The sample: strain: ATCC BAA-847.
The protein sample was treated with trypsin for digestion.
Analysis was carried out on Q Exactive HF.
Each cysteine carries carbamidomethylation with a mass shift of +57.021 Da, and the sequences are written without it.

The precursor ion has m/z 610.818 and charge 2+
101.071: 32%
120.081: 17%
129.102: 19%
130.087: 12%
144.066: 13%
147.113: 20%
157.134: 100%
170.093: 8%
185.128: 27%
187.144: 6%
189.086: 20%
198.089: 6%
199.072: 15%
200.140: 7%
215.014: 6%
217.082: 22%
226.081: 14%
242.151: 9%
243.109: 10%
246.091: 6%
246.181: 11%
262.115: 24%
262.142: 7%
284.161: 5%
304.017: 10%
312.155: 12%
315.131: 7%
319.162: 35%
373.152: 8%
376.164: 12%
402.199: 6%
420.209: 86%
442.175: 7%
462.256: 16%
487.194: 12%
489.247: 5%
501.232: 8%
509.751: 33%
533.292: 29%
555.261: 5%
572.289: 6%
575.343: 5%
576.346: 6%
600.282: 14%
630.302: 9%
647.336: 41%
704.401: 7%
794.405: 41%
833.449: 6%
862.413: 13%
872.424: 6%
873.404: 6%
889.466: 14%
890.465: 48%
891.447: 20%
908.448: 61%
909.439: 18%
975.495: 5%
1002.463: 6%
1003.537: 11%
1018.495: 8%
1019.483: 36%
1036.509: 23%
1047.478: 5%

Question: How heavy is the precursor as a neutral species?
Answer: Computed: 1219.621 Da. Method: (m/z − 1.00728) × 2.

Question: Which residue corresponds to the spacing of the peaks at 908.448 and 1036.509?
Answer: The observed gap, 128.061, agrees with the residue mass of glutamine (Q), 128.059.

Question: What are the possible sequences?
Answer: ALQNFNITGDK
Assignment confidence: very high, 99%

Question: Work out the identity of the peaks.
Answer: 101.071 is imm. Q, 120.081 is imm. F, 129.102 is y1-H2O, 130.087 is y1-NH3, 147.113 is y1, 157.134 is a2, 185.128 is b2, 242.151 is internal LQ, 243.109 is internal QN, 262.142 is y2, 319.162 is y3, 376.164 is internal NFN, 402.199 is y4-H2O, 420.209 is y4, 489.247 is internal NFNI, 509.751 is y9-H2O²⁺, 533.292 is y5, 647.336 is y6, 794.405 is y7, 908.448 is y8, 1018.495 is y9-H2O, 1019.483 is y9-NH3, 1036.509 is y9

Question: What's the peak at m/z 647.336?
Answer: For m/z 647.336, the assignment is y6: the last 6 residues (NITGDK), charge 1+.

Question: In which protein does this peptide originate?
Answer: Aspartate ammonia-lyase (aspA, A0AAI8QH55), residues 28 to 38.

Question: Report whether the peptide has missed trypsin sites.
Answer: Count: 0.

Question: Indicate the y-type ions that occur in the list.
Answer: y1, y2, y3, y4, y5, y6, y7, y8 and y9.